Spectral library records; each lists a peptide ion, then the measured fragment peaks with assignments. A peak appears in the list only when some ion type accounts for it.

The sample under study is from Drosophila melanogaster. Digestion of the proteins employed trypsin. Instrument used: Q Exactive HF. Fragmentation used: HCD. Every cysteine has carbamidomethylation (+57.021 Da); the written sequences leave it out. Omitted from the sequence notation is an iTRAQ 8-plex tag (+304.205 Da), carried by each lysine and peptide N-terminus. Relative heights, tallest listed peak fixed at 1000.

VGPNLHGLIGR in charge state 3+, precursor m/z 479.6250
110.0713 [1000] imm(H)
127.0866 [32] int GP-CO
155.0813 [35] int GP
158.0926 [36] y1-NH3
175.1183 [143] y1
195.0871 [61] int HG
215.1131 [42] y2-NH3
305.2069 [40] tag ion
308.1709 [35] int LHG
404.2770 [124] b1
461.2968 [136] b2
515.3296 [329] y5
652.3815 [117] y6
672.3892 [57] b4
Match probability: 99%

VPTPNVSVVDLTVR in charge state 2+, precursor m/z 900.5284
171.1110 [45] int PT-CO
175.1171 [190] y1
181.0958 [15] int PT-H2O
199.1072 [27] int PT
201.1207 [15] int TV
212.1006 [123] int PN
257.1569 [17] y2-NH3
311.1680 [65] int PNV
375.2324 [15] y3
376.2798 [264] a1
398.2011 [14] int PNVS
404.2740 [1000] b1
488.3138 [359] y4
509.2640 [14] int PTPNV
603.3418 [39] y5
702.4066 [36] y6
801.4715 [14] y7
888.5073 [68] y8
1198.6658 [121] y11
1379.7461 [43] y13-NH3
1396.7659 [596] y13
Match probability: 99%